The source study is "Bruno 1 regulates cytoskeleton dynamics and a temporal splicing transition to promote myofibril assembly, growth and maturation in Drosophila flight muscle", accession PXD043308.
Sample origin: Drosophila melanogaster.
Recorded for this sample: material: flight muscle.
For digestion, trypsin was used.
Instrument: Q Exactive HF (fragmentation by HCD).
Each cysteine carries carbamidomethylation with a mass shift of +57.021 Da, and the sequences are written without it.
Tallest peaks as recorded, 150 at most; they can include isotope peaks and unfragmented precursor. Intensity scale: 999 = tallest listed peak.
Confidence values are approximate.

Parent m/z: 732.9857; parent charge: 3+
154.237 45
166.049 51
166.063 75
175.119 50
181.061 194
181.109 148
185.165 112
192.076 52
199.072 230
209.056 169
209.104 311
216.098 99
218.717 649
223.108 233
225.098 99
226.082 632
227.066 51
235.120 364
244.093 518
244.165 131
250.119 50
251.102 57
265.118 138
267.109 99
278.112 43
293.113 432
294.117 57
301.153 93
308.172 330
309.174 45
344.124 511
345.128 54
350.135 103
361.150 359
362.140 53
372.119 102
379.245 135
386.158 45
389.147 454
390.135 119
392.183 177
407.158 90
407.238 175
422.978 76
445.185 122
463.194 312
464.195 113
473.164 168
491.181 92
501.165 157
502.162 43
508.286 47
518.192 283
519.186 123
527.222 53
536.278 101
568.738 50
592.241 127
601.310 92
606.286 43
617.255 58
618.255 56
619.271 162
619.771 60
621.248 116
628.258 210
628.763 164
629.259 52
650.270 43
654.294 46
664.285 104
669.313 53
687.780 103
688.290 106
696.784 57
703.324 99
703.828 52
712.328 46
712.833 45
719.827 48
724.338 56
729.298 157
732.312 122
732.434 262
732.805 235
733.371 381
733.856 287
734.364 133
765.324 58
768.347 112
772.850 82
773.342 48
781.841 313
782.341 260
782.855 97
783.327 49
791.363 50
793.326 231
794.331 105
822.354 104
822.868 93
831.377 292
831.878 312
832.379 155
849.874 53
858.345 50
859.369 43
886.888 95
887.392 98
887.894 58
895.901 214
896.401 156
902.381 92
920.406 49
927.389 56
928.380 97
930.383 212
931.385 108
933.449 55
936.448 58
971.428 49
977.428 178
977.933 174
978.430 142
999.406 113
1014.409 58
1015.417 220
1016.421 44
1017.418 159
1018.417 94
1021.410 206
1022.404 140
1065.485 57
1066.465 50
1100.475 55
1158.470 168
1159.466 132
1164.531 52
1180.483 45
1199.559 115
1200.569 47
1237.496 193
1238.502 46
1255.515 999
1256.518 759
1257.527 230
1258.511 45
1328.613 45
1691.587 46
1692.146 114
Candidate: ENYEVVAHPHYEHEHSYG (0.99)
Molecular formula: C98H129N27O32
Theoretical neutral mass: 2195.9297 Da
Share of listed intensity explained: 48%
Cleavages seen: 12 of 17
Species: Drosophila melanogaster
Peak annotations:
y4 463.194
y5 592.241
y6 729.298
y7 858.345
y8 1021.410
y9 1158.470
y10 1255.515
y10(2+) 628.258
y11(2+) 696.784
y13(2+) 781.841
y14(2+) 831.377
y15(2+) 895.901
y16(2+) 977.428
b2 244.093
b3 407.158
y4-H2O 445.185
y10-H2O 1237.496
y11-H2O(2+) 687.780
y13-H2O(2+) 772.850
y15-H2O(2+) 886.888
b2-H2O 226.082
b2-NH3 227.066
b3-H2O 389.147
b3-NH3 390.135
b4-H2O 518.192
b5-H2O 617.255
b14-NH3(2+) 859.369
b15-H2O(2+) 927.389
b16-NH3(2+) 971.428
a2 216.098
VAH internal 308.172
YEV internal 392.183
VVAH internal 407.238
PHYE internal 527.222
PHYEH internal 664.285
PHYEHE internal 793.326
VAH internal M+1 309.174
y4 M+1 464.195
y10(2+) M+1 628.763
y10(2+) M+2 629.259
y13(2+) M+1 782.341
PHYEHE internal M+1 794.331
y14(2+) M+1 831.878
y14(2+) M+2 832.379
y15-H2O(2+) M+1 887.392
y15-H2O(2+) M+2 887.894
y15(2+) M+1 896.401
y16(2+) M+1 977.933
y16(2+) M+2 978.430
y9 M+1 1159.466
y10-H2O M+1 1238.502
y10 M+1 1256.518
y10 M+2 1257.527